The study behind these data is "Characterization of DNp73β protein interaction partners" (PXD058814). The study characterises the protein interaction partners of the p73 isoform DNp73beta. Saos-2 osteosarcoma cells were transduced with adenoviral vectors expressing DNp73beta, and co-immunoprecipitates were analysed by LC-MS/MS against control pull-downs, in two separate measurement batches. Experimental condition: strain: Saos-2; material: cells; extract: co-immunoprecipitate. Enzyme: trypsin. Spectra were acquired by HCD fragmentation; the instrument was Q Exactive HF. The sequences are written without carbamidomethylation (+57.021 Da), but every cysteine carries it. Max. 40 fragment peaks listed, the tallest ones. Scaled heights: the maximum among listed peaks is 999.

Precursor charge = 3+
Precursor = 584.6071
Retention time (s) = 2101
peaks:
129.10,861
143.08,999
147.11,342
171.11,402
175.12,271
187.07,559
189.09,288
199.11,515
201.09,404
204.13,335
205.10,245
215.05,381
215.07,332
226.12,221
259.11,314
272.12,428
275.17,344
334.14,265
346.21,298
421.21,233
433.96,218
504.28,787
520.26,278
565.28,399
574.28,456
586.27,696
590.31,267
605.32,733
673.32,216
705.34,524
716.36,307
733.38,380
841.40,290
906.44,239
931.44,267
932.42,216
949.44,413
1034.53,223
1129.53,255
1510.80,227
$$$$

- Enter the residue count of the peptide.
  18 residues long.

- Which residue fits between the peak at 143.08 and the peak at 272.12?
  Gap of 129.04 observed, consistent with residue mass 129.04 for glutamate (E).

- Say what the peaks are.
  147.11 [y1] | 204.13 [y2] | 275.17 [y3] | 346.21 [y4] | 504.28 [y6] | 605.32 [y7] | 733.38 [y8] | 574.28 [y12²⁺] | 143.08 [b2] | 272.12 [b3] | 129.10 [y1-H2O] | 716.36 [y8-NH3] | 931.44 [y10-H2O] | 932.42 [y10-NH3] | 565.28 [y12-H2O²⁺] | 171.11 [internal PT-CO] | 187.07 [internal GE] | 189.09 [internal TS] | 199.11 [internal PT] | 201.09 [internal AE] | 205.10 [internal FG] | 334.14 [internal EFG]

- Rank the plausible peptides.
  AAEFGEPTSEQTGTAAGK (confidence 99%)

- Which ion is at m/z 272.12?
  That peak, m/z 272.12, is b3: the first 3 residues (AAE), charge 1+.

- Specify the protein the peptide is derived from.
  Supervillin (SVIL, O95425), residues 1055 to 1072.

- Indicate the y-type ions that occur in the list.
  y1, y2, y3, y4, y6, y7, y8 and y12.